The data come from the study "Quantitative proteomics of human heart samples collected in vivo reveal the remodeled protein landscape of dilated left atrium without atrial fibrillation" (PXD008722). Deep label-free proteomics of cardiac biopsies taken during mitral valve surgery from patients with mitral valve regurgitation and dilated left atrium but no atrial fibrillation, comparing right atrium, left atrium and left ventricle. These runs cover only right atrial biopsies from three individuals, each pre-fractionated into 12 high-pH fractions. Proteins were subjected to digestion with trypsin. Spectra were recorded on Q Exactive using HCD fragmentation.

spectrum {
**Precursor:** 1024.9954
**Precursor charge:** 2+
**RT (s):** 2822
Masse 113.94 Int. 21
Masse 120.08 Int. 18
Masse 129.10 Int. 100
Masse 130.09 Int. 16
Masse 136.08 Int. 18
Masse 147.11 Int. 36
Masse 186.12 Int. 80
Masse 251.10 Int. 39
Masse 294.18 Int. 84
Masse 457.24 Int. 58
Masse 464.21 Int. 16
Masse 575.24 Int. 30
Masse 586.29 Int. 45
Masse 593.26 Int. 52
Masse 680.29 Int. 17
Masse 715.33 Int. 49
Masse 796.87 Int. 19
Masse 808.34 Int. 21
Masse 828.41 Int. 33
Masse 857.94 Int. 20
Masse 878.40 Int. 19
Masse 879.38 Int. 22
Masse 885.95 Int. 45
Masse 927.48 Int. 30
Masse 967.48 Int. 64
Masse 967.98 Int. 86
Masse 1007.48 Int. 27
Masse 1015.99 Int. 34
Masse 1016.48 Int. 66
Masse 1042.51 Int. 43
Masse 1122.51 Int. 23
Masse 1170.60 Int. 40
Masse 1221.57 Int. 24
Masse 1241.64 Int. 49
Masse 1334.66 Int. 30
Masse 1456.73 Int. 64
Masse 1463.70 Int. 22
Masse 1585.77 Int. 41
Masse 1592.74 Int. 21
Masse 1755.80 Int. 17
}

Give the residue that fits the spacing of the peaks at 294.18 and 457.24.
Here the gap is 163.06, a match for tyrosine (Y) with its residue mass of 163.06.

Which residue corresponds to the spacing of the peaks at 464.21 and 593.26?
The peaks are 129.05 apart, matching glutamate (E) with residue mass 129.04.

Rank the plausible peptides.
DYGKESQAKDVIEEYFK 99%

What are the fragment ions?
129.10 y1-H2O | 967.98 y16²⁺ M+1 | 294.18 y2 | 186.12 GK internal | 1016.48 precursor-NH3²⁺ | 1456.73 y12 | 967.48 y16²⁺ | 457.24 y3 | 593.26 b5 | 715.33 y5 | 1241.64 y10 | 885.95 y15²⁺ | 586.29 y4 | 1042.51 y8 | 1585.77 y13 | 1170.60 y9 | 251.10 a2 | 147.11 y1 | 1015.99 precursor-H2O²⁺ | 828.41 y6 | 1334.66 b12 | 927.48 y7 | 575.24 b5-H2O | 1007.48 b9 | 1221.57 b11 | 1122.51 b10 | 1463.70 b13 | 879.38 b8 | 1592.74 b14 | 808.34 b7 | 878.40 b15²⁺ | 796.87 b14²⁺ | 120.08 Imm-F | 136.08 Imm-Y | 680.29 b6 | 1755.80 b15 | 464.21 b4 | 130.09 y1-NH3

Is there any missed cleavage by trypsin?
2, on the C-terminal side of K4 and K9.

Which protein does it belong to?
Small ribosomal subunit protein eS12 (RPS12, P25398), residues 113 to 129.

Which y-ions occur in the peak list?
y1, y2, y3, y4, y5, y6, y7, y8, y9, y10, y12, y13, y15 and y16.